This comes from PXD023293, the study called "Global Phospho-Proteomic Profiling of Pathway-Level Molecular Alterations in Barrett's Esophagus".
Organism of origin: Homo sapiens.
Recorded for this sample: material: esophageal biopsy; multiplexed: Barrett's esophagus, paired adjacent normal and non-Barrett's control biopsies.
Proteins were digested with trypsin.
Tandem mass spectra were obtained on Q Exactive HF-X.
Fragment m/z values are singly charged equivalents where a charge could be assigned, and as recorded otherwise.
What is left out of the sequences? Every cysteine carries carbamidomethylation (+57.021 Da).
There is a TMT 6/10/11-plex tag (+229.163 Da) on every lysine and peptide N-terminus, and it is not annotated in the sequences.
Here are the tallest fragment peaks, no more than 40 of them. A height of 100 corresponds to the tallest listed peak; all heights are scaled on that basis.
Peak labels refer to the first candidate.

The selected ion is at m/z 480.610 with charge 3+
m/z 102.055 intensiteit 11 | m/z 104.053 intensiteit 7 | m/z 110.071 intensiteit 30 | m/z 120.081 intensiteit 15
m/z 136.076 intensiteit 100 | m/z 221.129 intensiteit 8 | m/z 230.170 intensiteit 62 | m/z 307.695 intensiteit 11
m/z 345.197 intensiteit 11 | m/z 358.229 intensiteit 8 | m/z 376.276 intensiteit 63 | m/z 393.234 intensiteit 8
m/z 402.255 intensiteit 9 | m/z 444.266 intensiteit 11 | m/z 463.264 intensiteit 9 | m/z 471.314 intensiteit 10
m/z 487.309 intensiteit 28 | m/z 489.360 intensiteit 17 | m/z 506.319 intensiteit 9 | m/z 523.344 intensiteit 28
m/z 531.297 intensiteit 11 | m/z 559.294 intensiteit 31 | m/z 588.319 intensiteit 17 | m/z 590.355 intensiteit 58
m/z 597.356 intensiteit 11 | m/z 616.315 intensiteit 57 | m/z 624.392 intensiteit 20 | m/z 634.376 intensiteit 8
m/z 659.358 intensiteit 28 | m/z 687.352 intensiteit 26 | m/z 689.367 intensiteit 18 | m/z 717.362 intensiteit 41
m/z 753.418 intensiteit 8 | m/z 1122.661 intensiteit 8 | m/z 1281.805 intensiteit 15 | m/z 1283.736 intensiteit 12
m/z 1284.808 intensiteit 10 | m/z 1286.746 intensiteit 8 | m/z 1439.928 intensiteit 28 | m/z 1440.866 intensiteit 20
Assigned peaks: immonium E 102.06; immonium F 120.08; cleaved tag 230.17; y1 376.28; b2 402.26; y2-NH3 506.32; y2 523.34; b3 531.30; b4 588.32; y3 624.39; a5 689.37; b5 717.36
Sequence: TAEGEVTFK
ID confidence: 0.99
PTMs: only the fixed ones
Elemental formula: C59[13C]8H108N12[15N]2O20
Monoisotopic mass: 1438.8073 Da
Intensity explained: 34%
Bonds covered: 7 of 8
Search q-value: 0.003
Cleavage: one end was not made by the enzyme
Order not shown by the fragments: T1-A2